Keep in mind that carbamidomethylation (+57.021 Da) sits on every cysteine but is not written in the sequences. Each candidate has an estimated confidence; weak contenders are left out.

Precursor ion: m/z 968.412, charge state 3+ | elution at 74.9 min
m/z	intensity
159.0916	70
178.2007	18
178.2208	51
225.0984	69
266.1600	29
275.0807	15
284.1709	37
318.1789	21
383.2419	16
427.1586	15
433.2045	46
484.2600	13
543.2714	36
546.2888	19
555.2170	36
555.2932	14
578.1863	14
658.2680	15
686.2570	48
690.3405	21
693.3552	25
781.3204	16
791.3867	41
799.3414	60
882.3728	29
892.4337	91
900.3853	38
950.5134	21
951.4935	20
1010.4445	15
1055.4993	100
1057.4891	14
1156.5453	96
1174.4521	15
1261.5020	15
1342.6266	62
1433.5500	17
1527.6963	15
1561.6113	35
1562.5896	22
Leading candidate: SHSDQMLTCNSDGQWTYTTFCVHK
Certainty: high, 99%
Molecular formula: C122H179N35O42S3
Calculated monoisotopic mass: 2902.2109 Da
Backbone bonds with an ion: 19 of 23
Precursor neutral mass: 2902.214 Da
Stretches of unproven order: S1-H2, S3-D4, C9-N10, H23-K24
Fragment matches: 159.0916 -> imm. W; 225.0984 -> b2; 266.1600 -> y2-H2O; 275.0807 -> int(CN); 284.1709 -> y2; 383.2419 -> y3; 427.1586 -> b4; 543.2714 -> y4; 555.2170 -> b5; 686.2570 -> b6; 690.3405 -> y5; 791.3867 -> y6; 799.3414 -> b7; 882.3728 -> b8-H2O; 892.4337 -> y7; 900.3853 -> b8; 1055.4993 -> y8; 1156.5453 -> y9; 1174.4521 -> b10; 1261.5020 -> b11; 1342.6266 -> y10; 1433.5500 -> b13; 1527.6963 -> y12; 1561.6113 -> b14

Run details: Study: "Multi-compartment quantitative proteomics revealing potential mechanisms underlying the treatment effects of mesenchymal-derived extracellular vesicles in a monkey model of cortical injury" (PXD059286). Origin (species): Macaca mulatta. Aged female rhesus monkeys received a cortical injury to the hand area of primary motor cortex and were given intravenous vehicle (PBS) or mesenchymal stromal cell-derived extracellular vesicles; brain tissue, CSF and plasma proteomes were profiled over time. These runs are depleted plasma collected 14 days after injury, before the second infusion, from six monkeys. The sample: material: depleted plasma; health: cortical injury of primary motor cortex; time: 14 days after injury (before second infusion). Digestion enzyme: trypsin. Data were collected with HCD fragmentation on Orbitrap Fusion Lumos.